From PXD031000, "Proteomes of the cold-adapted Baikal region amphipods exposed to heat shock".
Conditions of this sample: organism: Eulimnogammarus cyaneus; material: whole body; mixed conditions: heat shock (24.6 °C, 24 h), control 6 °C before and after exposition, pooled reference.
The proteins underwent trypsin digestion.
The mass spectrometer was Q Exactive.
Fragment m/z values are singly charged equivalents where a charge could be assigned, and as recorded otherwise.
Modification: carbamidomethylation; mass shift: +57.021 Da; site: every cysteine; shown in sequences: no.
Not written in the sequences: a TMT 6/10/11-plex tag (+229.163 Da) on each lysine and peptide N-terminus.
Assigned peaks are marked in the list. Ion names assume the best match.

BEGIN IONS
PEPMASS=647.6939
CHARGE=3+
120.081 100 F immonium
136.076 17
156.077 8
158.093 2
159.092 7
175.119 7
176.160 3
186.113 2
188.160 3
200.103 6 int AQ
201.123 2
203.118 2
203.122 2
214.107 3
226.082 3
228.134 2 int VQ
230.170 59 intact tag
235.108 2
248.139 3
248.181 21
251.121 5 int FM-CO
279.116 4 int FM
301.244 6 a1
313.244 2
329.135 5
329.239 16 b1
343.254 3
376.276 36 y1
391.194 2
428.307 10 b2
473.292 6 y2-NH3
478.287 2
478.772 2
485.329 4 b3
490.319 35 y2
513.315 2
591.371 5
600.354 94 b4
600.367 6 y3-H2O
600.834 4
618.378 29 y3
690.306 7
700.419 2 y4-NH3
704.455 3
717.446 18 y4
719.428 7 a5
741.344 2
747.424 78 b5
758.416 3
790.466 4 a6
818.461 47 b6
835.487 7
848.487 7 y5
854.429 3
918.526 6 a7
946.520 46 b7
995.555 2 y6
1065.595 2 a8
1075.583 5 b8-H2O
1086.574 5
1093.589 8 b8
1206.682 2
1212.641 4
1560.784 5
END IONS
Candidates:
1) VVGDFAQFMVQNK	firm
Formula: C83[13C]8H143N19[15N]2O23S; Error: +0.2 ppm; Matched intensity: 80%; Backbone bonds with an ion: 12 of 12; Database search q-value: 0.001; Neutral mass: 1940.060 Da